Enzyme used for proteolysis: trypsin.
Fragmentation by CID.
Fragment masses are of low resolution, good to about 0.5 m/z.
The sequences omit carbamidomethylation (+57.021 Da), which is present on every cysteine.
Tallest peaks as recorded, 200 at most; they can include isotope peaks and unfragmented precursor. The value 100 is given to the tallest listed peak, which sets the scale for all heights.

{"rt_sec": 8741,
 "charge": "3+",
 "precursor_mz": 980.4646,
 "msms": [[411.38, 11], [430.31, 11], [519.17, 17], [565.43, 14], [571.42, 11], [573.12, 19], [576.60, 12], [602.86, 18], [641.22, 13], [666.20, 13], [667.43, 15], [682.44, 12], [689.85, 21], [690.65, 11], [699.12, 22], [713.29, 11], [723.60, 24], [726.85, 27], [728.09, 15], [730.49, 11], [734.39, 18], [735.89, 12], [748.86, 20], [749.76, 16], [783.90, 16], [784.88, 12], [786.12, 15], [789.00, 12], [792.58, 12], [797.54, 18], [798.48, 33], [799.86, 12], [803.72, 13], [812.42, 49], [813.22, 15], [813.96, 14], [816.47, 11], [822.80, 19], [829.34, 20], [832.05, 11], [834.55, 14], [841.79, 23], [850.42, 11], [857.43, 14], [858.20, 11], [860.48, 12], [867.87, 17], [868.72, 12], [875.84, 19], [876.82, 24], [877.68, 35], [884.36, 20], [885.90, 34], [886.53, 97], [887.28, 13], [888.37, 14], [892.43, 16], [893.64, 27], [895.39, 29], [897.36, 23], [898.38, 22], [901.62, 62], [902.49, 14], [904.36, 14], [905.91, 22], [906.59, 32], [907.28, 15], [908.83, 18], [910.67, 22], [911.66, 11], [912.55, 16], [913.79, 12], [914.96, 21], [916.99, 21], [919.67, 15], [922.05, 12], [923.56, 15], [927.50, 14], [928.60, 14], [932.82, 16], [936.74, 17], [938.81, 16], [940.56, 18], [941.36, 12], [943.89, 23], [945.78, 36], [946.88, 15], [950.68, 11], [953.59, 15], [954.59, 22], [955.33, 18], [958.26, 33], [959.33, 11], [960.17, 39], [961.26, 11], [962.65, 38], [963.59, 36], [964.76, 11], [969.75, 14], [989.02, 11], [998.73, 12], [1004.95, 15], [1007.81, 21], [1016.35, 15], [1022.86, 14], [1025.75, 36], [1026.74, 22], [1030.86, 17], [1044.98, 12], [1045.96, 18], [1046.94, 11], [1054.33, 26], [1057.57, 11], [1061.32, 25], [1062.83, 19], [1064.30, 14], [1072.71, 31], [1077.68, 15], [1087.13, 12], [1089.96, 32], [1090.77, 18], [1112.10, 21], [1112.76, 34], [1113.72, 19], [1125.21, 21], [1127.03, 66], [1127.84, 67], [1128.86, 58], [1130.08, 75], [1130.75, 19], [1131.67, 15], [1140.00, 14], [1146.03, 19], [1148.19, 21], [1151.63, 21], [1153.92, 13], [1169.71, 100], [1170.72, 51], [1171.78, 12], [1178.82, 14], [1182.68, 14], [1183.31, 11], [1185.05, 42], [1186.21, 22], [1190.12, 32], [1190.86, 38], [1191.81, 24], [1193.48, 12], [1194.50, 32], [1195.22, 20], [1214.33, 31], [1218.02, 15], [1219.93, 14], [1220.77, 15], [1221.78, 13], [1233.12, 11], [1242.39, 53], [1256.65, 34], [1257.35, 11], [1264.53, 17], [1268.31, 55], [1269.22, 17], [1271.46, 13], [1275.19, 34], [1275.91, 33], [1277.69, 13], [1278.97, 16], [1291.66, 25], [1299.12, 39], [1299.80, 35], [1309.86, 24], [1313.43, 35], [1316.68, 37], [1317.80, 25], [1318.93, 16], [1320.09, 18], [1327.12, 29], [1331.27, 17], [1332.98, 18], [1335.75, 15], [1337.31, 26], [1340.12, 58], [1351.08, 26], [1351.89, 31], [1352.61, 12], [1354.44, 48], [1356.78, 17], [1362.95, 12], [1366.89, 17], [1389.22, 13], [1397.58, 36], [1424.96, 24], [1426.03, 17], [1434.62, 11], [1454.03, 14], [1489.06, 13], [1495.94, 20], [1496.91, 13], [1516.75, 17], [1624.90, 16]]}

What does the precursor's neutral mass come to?
The value is 2938.372 Da, the product of (m/z − 1.00728) and 3.

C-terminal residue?
Lysine, i.e. K.

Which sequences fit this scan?
LDLASYRELESFAQFGSDLDEFTASK
Confidence: very likely, 90%
Competing matches: none

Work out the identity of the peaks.
mz,ion
682.44,y_6
797.54,y_7
812.42,b_14^2+
832.05,y_15^2+
875.84,y_16^2+
910.67,y_8
911.66,y_8 isotope
958.26,b_17^2+
1025.75,y_9
1026.74,y_9 isotope
1061.32,y_19^2+
1112.76,y_10
1113.72,y_10 isotope
1169.71,y_11
1170.72,y_11 isotope
1190.86,b_10
1191.81,b_10 isotope
1194.50,b_21^2+
1220.77,y_21^2+
1264.53,y_22^2+
1277.69,b_11
1299.80,y_23^2+
1316.68,y_12
1317.80,y_12 isotope
1397.58,b_25^2+
1424.96,b_12
1426.03,b_12 isotope
1495.94,b_13
1496.91,b_13 isotope

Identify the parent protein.
ATP synthase subunit alpha (atpA, A6QIU9), residues 384 to 409.

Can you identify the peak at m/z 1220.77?
The signal at m/z 1220.77 is annotated y_21^2+: the last 21 residues (YRELESFAQFGSDLDEFTASK), charge 2+.

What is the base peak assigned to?
What appears at m/z 1169.71 is y_11, namely the last 11 residues (GSDLDEFTASK), charge 1+.

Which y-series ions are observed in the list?
y6, y7, y8, y9, y10, y11, y12, y15, y16, y19, y21, y22 and y23.